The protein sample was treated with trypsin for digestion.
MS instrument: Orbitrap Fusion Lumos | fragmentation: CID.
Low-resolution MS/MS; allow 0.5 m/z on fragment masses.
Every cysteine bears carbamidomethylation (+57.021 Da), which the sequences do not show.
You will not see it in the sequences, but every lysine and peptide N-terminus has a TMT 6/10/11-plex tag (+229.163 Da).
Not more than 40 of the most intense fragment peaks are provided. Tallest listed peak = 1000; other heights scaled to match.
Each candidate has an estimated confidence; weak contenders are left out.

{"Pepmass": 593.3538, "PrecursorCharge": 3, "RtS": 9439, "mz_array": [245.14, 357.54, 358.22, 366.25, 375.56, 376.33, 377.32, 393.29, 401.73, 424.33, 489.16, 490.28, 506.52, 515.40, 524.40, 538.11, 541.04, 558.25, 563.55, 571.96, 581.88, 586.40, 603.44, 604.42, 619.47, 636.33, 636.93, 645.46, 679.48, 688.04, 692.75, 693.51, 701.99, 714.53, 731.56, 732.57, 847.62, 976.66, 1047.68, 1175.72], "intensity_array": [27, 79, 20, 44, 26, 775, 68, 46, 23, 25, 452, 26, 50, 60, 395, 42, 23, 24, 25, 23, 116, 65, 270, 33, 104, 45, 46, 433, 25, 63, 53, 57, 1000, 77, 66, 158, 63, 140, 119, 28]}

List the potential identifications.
{"YLILDEAQNIK": "99%"}

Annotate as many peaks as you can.
y1 = 376.33 | y1 isotope = 377.32 | b1 = 393.29 | y5++ = 401.73 | b5++ = 424.33 | b6++ = 489.16 | b2 = 506.52 | y3-NH3 = 586.40 | y3 = 603.44 | y3 isotope = 604.42 | b3 = 619.47 | b9++ = 645.46 | b10++ = 701.99 | y4 = 731.56 | b4 = 732.57 | b5 = 847.62 | b6 = 976.66 | b7 = 1047.68 | b8 = 1175.72

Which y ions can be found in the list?
y1, y3, y4 and y5.